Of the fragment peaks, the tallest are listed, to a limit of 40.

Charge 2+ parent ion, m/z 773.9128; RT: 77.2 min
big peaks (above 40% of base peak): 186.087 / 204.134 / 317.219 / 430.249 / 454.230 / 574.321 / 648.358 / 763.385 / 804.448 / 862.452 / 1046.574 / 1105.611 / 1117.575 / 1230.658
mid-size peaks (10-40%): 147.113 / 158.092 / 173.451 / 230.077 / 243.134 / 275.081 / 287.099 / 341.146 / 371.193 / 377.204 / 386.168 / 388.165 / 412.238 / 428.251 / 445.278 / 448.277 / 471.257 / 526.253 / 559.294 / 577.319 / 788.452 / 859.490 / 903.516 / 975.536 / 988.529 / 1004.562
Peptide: GMKLEEATIEQLGK [0.99]
PTMs: none
Monoisotopic mass: 1545.8072 Da
Error: +2.5 ppm
Share of listed intensity explained: 41%
Source protein: Chaperonin GroEL (groEL, Q8R5X7)
Position in protein: 304-317
Species: Fusobacterium nucleatum
Observed mass: 1545.811 Da
Annotation: 147.113: y1, 204.134: y2, 317.219: y3, 371.193: IEQ internal, 412.238: b4-H2O, 428.251: y4-NH3, 430.249: b4, 445.278: y4, 559.294: b5, 574.321: y5, 788.452: y7, 859.490: y8, 988.529: y9, 1117.575: y10, 1230.658: y11
Likely interfering peptide: NASGLTTVGGIETSIK (2+, m/z 774.42): 186.087: b2, 448.277: y4, 577.319: y5, 804.448: y8, 903.516: y9, 1004.562: y10, 1105.611: y11

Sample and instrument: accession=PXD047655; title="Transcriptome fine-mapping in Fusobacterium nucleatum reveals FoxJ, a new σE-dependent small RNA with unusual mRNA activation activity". Sample source (organism): Fusobacterium nucleatum subsp. nucleatum ATCC 23726. Sample conditions: strain: ATCC 23726; material: cells; genome: NZ_CP028109.1. The protease used was trypsin. MS/MS on Orbitrap Fusion, fragmentation by HCD.